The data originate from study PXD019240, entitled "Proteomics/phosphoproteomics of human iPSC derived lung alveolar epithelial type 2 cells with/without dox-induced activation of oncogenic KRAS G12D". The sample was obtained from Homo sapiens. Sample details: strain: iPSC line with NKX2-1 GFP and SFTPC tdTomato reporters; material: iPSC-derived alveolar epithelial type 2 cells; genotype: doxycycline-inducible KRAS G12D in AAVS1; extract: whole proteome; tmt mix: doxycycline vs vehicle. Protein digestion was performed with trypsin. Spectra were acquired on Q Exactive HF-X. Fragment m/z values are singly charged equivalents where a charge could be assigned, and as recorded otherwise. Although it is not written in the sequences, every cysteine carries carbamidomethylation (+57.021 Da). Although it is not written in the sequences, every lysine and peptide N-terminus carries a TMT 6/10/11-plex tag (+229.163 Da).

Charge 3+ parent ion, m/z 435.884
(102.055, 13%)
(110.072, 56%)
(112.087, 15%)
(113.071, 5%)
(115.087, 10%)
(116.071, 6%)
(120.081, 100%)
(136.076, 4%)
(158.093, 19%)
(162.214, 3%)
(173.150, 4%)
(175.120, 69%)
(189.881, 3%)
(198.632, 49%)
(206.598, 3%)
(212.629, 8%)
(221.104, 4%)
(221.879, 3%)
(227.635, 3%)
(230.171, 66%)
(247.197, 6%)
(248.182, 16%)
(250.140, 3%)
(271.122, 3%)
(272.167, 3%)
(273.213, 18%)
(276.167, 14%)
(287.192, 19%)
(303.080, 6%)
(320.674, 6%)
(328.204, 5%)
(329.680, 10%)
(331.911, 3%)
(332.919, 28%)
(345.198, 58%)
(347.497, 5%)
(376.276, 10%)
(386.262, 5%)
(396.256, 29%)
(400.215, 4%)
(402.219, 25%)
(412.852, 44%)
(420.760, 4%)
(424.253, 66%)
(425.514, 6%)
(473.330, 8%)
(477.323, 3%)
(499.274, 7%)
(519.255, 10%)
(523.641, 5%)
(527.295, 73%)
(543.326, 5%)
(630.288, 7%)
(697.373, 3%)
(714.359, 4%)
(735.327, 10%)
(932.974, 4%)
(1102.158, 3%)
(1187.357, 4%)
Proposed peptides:
1) GHFSENETR - 99%
Chemical formula: C52[13C]4H85N16[15N]O19 | Cleavages seen: 7 of 8 | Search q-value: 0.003 | Protein match: Serine/threonine-protein kinase 33 (STK33, Q9BYT3) | Protein positions: 208-216 | Organism: Homo sapiens | Measured neutral mass: 1304.630 Da | Order taken from the database: N6-E7
Peaks accounted for:
  102.06 Imm-E
  110.07 Imm-H
  112.09 Imm-R-NH3
  120.08 Imm-F
  158.09 y(1)-NH3
  175.12 y(1)
  212.63 b(2)²⁺
  230.17 cleaved tag
  276.17 y(2)
  287.19 b(1)
  320.67 b(4)-H2O²⁺
  329.68 b(4)²⁺
  396.26 a(2)
  424.25 b(2)
  519.26 y(4)
  543.33 a(3)
  630.29 y(5)-H2O
  735.33 y(6)